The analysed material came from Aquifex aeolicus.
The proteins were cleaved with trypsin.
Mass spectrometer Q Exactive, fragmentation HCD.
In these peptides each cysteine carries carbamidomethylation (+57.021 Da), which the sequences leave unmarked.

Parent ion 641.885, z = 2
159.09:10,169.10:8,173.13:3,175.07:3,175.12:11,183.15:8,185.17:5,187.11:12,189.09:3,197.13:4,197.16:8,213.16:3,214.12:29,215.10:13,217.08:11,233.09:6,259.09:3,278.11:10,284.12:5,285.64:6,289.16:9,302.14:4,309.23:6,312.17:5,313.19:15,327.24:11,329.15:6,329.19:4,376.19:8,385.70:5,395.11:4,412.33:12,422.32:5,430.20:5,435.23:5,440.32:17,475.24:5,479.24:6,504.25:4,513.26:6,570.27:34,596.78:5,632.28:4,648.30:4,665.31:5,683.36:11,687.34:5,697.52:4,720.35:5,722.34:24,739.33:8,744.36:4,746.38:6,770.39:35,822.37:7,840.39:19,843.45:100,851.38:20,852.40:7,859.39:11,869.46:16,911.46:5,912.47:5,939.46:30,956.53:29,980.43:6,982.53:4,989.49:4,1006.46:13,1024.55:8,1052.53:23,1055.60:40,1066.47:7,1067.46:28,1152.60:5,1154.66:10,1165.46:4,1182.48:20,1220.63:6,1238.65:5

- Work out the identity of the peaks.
  y1 +R (175.12); y8 (843.45); y9 +L (956.53); y10 +V (1055.60); y11 +V (1154.66); b3 +KVV (327.24); b4 +L (440.32); b3-H2O (309.23); b4-H2O (422.32); a4 (412.33); imm. W (159.09)

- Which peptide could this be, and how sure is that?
  KVVLPVAGWGTR
Confidence in the match: very high, 99%

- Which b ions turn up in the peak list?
  b3 and b4.

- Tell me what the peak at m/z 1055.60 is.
  m/z: 1055.60 | Ion: y10 | Description: the last 10 residues (VLPVAGWGTR), charge 1+

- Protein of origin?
  UTP--glucose-1-phosphate uridylyltransferase (galF, O67602), residues 6 to 17.